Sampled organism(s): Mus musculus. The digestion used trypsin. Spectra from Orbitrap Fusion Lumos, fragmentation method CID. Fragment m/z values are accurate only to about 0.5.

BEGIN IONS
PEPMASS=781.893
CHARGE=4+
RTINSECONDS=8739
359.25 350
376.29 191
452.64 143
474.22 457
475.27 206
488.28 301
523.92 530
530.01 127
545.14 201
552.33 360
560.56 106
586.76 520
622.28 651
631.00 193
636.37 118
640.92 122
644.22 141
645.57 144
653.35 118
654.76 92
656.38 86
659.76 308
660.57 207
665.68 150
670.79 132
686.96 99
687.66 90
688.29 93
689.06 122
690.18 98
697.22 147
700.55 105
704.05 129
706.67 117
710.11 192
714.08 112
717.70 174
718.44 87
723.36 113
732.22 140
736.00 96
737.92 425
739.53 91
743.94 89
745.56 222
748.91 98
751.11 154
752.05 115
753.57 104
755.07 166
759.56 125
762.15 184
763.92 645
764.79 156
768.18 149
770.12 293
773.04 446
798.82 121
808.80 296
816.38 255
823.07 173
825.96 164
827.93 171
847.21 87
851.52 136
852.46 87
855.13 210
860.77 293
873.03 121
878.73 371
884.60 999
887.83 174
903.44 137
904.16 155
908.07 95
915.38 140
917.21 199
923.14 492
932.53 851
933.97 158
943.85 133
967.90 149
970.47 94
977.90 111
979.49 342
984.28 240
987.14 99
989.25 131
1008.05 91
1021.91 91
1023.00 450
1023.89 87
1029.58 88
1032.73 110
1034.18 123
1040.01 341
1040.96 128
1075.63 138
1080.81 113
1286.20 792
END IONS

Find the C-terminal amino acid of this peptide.
That is arginine (R).

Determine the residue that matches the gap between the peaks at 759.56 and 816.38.
The peaks are 56.82 apart, matching glycine (G) with residue mass 57.02.

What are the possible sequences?
(+229.16)-MLLGMEAAGSAGGVVEAAISYTGDVADPSR
Conf.: 99%
Close rivals: nothing close

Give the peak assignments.
  359.25 y3
  474.22 y4 or b2
  545.14 y5
  644.22 y6 or b4
  759.56 y7
  816.38 y8
  825.96 y16²⁺
  878.73 b17-H2O²⁺
  904.16 y18²⁺
  923.14 b18²⁺
  932.53 y19²⁺
  967.90 y20²⁺
  979.49 b19²⁺
  1023.00 b20²⁺
  1040.01 y22²⁺
  1075.63 y23²⁺ or a9